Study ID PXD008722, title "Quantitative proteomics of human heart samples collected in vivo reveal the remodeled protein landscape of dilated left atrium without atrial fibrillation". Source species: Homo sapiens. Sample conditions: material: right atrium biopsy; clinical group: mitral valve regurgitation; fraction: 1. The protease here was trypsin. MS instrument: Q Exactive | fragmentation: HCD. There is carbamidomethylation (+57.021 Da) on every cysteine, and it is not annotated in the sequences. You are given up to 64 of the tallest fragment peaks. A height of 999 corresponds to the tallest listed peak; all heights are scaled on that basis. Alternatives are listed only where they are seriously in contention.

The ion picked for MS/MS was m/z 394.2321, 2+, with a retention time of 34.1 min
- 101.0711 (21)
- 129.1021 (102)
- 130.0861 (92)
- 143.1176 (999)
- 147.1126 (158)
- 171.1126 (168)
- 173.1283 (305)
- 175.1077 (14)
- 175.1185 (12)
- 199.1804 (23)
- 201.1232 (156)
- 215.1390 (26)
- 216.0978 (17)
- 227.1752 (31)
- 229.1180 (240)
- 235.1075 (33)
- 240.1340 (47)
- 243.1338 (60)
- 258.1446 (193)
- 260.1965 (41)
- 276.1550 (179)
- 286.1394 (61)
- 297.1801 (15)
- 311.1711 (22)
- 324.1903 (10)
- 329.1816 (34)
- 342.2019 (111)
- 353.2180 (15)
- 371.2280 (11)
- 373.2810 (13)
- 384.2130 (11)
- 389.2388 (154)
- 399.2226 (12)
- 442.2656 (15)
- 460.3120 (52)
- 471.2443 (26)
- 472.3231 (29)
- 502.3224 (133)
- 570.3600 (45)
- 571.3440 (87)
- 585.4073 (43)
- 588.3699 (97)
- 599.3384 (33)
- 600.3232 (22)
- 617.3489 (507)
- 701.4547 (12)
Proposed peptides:
1. GLDLLEK, 65%
2. GIDILEK, 30%
Precursor neutral mass: 786.450 Da
Annotation, taking the likeliest candidate:
ion	m/z
y1	147.11
y2	276.16
y3	389.24
y4	502.32
y5	617.35
b2	171.11
b3	286.14
b4	399.22
y1-H2O	129.10
y1-NH3	130.09
y3-H2O	371.23
y5-H2O	599.34
y5-NH3	600.32
a2	143.12
a3	258.14
int. LL-CO	199.18
int. LD-CO	201.12
int. LE-CO	215.14
int. LL	227.18
int. LD	229.12
int. LE	243.13
int. LDL	342.20
int. DLLE	471.24